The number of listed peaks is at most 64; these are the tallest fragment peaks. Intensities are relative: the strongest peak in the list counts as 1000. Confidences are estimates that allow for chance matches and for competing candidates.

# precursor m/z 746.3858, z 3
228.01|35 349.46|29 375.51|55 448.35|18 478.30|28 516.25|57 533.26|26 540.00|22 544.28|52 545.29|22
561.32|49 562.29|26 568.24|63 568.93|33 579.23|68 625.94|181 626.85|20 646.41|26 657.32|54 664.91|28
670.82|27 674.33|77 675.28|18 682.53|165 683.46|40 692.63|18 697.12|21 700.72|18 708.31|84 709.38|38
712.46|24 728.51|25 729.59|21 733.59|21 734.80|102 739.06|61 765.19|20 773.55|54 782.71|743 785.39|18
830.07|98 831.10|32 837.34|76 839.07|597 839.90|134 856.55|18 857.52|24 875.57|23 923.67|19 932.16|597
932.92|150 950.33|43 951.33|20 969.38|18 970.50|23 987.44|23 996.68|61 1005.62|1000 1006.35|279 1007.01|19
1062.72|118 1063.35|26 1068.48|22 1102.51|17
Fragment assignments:
| m/z | ion |
|---|---|
| 478.30 | y4 |
| 579.23 | y5 +T |
| 708.31 | y6 +E |
| 837.34 | y7 +E |
| 950.33 | y8 +L |
| 540.00 | y9++ +K |
| 568.24 | y10++ +G |
| 625.94 | y11++ +D |
| 682.53 | y12++ +L |
| 739.06 | y13++ +L |
| 782.71 | y14++ +S |
| 839.07 | y15++ +L |
| 932.16 | y16++ +W |
| 1005.62 | y17++ +F |
| 1062.72 | y18++ +N |
| 674.33 | b5 |
| 1102.51 | b9 |
| 544.28 | b4-NH3 |
| 657.32 | b5-NH3 |
| 857.52 | b7-NH3 |
| 970.50 | b8-NH3 |
| 533.26 | a4 |
| 830.07 | b14++ or y15-H2O++ |
| 545.29 | b4-NH3 M+1 |
| 675.28 | b5 M+1 |
| 709.38 | y6 M+1 |
| 951.33 | y8 M+1 |
Proposed peptides:
- LNFWLSLLDGKLEETESSR, 0.99
Mods: none | Molecular formula: C100H157N25O33 | Precursor error: -0.9 ppm | Share of listed intensity explained: 73% | Cleavages seen: 15 of 18 | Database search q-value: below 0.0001 | Protein's organism: Bemisia tabaci

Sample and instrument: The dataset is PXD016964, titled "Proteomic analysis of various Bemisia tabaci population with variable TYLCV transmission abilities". Species of origin: Bemisia tabaci. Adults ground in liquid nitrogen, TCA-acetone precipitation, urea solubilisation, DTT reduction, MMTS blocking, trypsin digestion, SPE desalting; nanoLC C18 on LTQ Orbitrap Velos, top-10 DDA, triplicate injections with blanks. Conditions of this sample: material: whole adult insects; medium: cotton seedlings. The proteins underwent trypsin digestion. Tandem mass spectra were obtained on LTQ Orbitrap Velos. Expect fragment mass errors of up to 0.5 m/z.